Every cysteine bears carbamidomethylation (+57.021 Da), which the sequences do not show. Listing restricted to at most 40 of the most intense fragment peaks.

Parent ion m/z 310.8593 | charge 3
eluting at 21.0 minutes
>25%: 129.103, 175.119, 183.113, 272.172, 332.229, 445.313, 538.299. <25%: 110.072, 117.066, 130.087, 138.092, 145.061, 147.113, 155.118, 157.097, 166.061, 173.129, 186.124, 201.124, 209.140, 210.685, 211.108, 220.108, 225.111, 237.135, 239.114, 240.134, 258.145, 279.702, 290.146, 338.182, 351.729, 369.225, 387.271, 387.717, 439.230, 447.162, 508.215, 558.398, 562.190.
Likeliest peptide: EVGSIIGKK
Posterior probability: 99%
Competing matches: none
Modified residues: none | Theoretical neutral mass: 929.5546 Da | Precursor error: +1.6 ppm | Share of listed intensity explained: 33% | Precursor neutral mass: 929.556 Da | Residues the ladder does not order: E1-V2, G3-S4, G7-K8
Peak assignments: y1-H2O at 129.103, y1-NH3 at 130.087, y1 at 147.113, a2 at 201.124, b2-H2O at 211.108, a3 at 258.145, y5²⁺ at 279.702, y3 at 332.229, y7²⁺ at 351.729, y4 at 445.313, y5 at 558.398

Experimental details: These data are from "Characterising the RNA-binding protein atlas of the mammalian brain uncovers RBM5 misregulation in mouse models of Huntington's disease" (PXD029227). The sample is from Mus musculus. Experimental condition: material: brain hemisphere dissociated cells; genotype: wild type (R6/2 littermate); treatment: UV cross-linked (254 nm); extract: oligo(dT) pull-down of RNA-bound peptides; method: Q Exactive HF, C18 nanoLC, DDA. Enzymatic digestion was performed using trypsin. Fragment ions were generated by HCD.